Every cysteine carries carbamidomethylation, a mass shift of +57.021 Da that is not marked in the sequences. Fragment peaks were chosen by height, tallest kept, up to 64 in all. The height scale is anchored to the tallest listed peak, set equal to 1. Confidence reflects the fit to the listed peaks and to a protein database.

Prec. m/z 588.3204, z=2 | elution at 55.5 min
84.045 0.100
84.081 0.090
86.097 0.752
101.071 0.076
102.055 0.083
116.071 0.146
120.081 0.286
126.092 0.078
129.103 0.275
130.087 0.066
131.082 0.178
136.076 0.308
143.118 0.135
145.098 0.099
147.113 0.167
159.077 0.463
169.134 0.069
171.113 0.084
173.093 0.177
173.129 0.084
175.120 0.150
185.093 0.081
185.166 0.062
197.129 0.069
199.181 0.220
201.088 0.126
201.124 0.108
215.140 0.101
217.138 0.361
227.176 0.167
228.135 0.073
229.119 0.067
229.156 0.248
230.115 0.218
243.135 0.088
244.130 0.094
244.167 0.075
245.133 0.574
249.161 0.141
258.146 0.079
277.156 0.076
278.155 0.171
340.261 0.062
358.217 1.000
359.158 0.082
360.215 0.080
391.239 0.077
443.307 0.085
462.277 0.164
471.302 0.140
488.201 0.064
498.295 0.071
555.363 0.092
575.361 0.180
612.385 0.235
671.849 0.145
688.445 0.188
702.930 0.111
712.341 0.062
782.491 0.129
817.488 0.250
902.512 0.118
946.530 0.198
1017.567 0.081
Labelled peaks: no assignments
Top candidate: not identified

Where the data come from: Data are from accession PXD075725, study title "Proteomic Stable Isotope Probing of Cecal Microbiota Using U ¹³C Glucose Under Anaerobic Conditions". Proteomic stable isotope probing was used to identify active members of mouse cecal microbiota that assimilate carbon from glucose. Cecal microbiota were incubated anaerobically in deoxygenated M9 medium with 100% U-13C glucose, and proteins were analysed by metaproteomics to measure 13C incorporation. Proteins extracted from anaerobic cultures, FASP trypsin digestion (30 kDa filters), desalted; 1 µg peptides on XSelect CSH C18 nanoLC, 90 min gradient, Orbitrap Fusion DDA, HCD MS2 at 30,000 resolution, 5 m/z isolation window. Experimental condition: organism: mouse cecal microbiota; treatment: 100% U-13C glucose labelling; medium: deoxygenated M9 medium with 0.3 g/L sodium thioglycolate; setting: anaerobic incubation. The sample was digested using trypsin. Which instrument and fragmentation? Orbitrap Fusion Lumos and HCD.